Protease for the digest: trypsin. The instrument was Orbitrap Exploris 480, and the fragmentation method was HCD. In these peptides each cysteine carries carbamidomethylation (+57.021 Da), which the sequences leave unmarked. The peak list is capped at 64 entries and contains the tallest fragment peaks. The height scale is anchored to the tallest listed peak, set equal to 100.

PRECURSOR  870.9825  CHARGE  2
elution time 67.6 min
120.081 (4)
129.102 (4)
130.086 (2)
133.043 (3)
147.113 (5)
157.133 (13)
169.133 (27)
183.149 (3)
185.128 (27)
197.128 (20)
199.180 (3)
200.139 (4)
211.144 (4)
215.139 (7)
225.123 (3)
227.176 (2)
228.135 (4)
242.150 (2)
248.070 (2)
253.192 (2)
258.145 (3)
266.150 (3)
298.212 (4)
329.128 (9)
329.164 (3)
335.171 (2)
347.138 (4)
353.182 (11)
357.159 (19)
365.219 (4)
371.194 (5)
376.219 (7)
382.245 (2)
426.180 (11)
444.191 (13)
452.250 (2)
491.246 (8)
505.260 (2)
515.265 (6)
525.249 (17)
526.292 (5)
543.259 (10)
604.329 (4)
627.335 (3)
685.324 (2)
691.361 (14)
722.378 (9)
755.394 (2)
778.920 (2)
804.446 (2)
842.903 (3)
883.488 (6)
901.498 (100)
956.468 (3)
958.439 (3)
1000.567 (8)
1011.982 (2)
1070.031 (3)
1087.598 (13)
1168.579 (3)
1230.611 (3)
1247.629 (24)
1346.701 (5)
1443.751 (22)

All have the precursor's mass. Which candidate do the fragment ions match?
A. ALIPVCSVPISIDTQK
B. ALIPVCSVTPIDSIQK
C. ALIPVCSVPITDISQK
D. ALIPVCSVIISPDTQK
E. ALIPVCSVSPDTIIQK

Choose A, ALIPVCSVPISIDTQK. Matches among the b and y ions: 16 for A, 11 for B, 13 for C, 13 for D and 11 for E.

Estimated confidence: 0.99
Ion assignments:
y_1	147.113
y_3	376.219
y_4	491.246
y_5	604.329
y_6	691.361
y_7	804.446
y_8	901.498
y_9	1000.567
y_10	1087.598
y_11	1247.629
y_12	1346.701
y_13	1443.751
y_13++	722.378
y_14++	778.920
b_2	185.128
b_3	298.212
y_1-H2O	129.102
y_1-NH3	130.086
y_2-NH3	258.145
y_8-H2O	883.488
y_11-NH3	1230.611
a_2	157.133
int(PV-CO)	169.133
int(IP-CO)	183.149
int(PV)	197.128
int(LI-CO)	199.180
int(IP)	211.144
int(LI)	227.176
int(CS)	248.070
int(VCS-H2O)	329.128
int(VCS)	347.138
int(PVC)	357.159
int(PVCS)	444.191
int(PVCSV)	543.259
int(PISIDT)	627.335
Imm-C(cam)	133.043